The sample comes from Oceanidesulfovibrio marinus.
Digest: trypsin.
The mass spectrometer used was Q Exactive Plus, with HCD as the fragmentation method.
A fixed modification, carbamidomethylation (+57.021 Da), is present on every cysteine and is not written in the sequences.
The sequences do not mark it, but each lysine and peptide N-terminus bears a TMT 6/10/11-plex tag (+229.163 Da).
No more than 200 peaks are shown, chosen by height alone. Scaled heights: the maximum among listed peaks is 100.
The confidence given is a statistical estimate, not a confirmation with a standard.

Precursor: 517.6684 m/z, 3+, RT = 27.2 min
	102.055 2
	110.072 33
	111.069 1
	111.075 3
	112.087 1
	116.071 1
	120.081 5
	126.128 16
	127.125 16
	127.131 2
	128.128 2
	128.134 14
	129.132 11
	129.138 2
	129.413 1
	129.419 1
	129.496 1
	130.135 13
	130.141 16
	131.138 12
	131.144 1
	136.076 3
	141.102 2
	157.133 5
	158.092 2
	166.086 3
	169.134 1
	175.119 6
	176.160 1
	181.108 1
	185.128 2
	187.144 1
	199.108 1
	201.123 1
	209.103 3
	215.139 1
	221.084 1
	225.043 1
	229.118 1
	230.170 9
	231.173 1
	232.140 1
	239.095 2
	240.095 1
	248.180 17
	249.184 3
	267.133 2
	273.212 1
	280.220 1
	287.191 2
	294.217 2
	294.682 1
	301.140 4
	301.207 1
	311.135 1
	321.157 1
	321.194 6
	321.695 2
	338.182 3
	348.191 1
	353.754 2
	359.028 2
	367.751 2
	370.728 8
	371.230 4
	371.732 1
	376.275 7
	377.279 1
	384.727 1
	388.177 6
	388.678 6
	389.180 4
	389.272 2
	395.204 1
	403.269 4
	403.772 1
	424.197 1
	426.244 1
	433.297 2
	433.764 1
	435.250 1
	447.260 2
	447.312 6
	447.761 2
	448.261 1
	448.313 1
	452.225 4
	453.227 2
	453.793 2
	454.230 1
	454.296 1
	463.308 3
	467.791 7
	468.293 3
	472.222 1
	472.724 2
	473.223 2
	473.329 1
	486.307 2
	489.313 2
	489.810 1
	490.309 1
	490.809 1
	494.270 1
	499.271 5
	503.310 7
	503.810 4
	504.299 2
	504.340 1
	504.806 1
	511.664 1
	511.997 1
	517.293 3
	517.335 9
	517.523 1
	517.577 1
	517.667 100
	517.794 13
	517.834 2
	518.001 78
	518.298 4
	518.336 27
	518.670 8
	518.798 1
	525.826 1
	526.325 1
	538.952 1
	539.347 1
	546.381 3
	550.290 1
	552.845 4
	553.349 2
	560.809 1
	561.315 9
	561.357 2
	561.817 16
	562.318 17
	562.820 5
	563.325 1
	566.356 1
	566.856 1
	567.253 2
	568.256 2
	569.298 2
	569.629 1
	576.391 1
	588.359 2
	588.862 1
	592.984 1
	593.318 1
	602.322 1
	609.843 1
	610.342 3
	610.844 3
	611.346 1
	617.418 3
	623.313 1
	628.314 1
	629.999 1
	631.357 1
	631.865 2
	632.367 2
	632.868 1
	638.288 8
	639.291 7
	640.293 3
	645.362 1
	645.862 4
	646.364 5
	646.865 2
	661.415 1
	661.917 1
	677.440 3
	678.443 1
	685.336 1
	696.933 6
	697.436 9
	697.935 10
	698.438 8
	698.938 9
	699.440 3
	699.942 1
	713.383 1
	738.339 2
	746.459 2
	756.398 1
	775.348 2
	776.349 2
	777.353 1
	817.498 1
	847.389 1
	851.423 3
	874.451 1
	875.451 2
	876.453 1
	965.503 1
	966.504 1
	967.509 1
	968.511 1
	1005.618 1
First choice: KFAEAVAK
Assignment confidence: very high
Modifications: only the fixed ones; Chemical formula: C64[13C]12H126N13[15N]3O17; Precursor mass error: +2.1 ppm; Matched intensity: 48%; Bonds covered: 7 of 7; Organism: Oceanidesulfovibrio marinus
Fragment ions: p^3+ = 517.667 | p^3+ iso1 = 518.001 | p^3+ iso2 = 518.336 | tag reporter = 126.128 | tag reporter = 127.125 | tag reporter = 130.141 | tag reporter = 128.134 | tag reporter = 130.135 | tag reporter = 131.138 | tag reporter = 129.132 | cleaved tag = 230.170 | p^3+ iso3 = 518.670 | b4^2+ = 467.791 | y1 = 376.275 | b5^2+ = 503.310 | y2 = 447.312 | immonium F = 120.081 | b3^2+ = 403.269 | b6^2+ = 552.845 | b5^2+ iso1 = 503.810 | y3 = 546.381 | y4 = 617.418 | b4^2+ iso1 = 468.293 | b1^2+ = 294.217 | b7^2+ = 588.359 | y5 = 746.459 | b2^2+ = 367.751 | immonium E = 102.055 | tag reporter = 127.131 | tag reporter = 128.128 | tag reporter = 129.138 | b6^2+ iso1 = 553.349 | b3^2+ iso1 = 403.772 | b7^2+ iso1 = 588.862 | cleaved tag iso1 = 231.173 | p-18^3+ = 511.664 | y1 iso1 = 377.279 | y2 iso1 = 448.313 | tag reporter = 131.144 | y6 = 817.498 | b5 = 1005.618 | p-18^3+ iso1 = 511.997